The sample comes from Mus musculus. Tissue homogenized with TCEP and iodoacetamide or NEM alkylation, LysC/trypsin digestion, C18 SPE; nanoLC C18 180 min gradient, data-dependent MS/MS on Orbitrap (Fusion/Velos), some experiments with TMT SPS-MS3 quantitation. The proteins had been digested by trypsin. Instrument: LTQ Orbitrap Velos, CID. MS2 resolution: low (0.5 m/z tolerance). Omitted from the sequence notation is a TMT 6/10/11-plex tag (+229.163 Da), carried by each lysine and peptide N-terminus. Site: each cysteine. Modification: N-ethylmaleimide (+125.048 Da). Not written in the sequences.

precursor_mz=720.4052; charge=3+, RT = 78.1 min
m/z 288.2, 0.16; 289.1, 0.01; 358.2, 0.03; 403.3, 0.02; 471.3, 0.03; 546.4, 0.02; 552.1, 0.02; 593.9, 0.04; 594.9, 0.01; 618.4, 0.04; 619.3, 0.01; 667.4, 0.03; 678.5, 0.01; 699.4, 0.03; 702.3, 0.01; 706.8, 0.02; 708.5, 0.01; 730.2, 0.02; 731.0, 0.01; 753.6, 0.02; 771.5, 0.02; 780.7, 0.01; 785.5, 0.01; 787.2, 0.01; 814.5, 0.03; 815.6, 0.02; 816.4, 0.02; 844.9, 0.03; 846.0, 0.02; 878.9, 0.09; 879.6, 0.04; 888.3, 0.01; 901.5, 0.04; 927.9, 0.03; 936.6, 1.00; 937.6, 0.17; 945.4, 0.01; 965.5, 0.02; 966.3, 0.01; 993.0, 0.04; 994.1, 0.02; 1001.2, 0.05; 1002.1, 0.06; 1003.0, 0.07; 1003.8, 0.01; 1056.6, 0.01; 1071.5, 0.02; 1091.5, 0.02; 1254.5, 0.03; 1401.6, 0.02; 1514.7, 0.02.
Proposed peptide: QIFPVLECKDDLR
Confidence: secure
Other candidates: none
Molecular formula: C92[13C]8H161N21[15N]2O27S | Calculated monoisotopic mass: 2158.1862 Da | Mass error: +3.5 ppm | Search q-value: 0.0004 | Protein: ATP-dependent RNA helicase SUPV3L1, mitochondrial (Supv3l1, Q80YD1) | Order not fixed by the main ion series: P4-V5, L6-D10
Fragment assignments:
ion	m/z
y(2)	288.2
y(11)²⁺	844.9
y(12)²⁺	901.5
b(1)	358.2
b(2)	471.3
b(3)	618.4
b(5)	814.5
b(10)²⁺	878.9
b(11)²⁺	936.6
b(12)²⁺	993.0
b(3)+i	619.3
b(5)+i	815.6